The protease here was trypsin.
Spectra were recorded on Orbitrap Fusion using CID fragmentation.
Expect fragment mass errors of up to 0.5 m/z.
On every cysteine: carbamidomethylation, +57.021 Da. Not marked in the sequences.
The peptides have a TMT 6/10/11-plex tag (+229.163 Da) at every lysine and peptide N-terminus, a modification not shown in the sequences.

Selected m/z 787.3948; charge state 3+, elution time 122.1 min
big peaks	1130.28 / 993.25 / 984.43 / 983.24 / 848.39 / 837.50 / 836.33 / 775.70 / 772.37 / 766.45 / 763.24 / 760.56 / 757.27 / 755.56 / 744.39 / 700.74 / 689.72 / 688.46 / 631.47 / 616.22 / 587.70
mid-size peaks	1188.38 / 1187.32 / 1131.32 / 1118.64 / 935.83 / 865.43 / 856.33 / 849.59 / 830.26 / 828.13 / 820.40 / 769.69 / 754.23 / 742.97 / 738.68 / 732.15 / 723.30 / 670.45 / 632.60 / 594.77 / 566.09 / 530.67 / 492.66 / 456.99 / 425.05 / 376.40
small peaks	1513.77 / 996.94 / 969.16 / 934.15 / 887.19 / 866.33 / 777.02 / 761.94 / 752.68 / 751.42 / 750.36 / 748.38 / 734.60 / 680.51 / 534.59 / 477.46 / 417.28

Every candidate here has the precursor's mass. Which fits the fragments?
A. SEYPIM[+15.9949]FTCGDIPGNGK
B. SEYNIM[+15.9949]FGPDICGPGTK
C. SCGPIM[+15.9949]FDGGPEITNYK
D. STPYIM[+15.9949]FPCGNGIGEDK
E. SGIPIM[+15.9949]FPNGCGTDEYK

The answer is B, SEYNIM[+15.9949]FGPDICGPGTK. A count of matched b and y ions gives 2 for A, 16 for B, 8 for C, 2 for D and 1 for E.

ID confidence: 0.99
Interpreted peaks:
* 757.27 = b(11)²⁺
* 848.39 = y(6)
* 688.46 = y(5)
* 689.72 = y(11)²⁺
* 700.74 = b(10)²⁺
* 616.22 = y(10)²⁺
* 587.70 = y(9)²⁺
* 983.24 = b(6)
* 631.47 = y(4)
* 836.33 = b(5)
* 1130.28 = b(7)
* 993.25 = b(16)²⁺
* 763.24 = y(12)²⁺
* 1131.32 = b(7) iso1
* 849.59 = y(6) iso1
* 1187.32 = b(8)
* 376.40 = y(1)
* 865.43 = b(13)²⁺
* 1188.38 = b(8) iso1
* 594.77 = b(8)²⁺
* 830.26 = y(6)-H2O
* 632.60 = y(4) iso1
* 723.30 = b(4)
* 856.33 = b(13)-H2O²⁺
* 477.46 = y(2)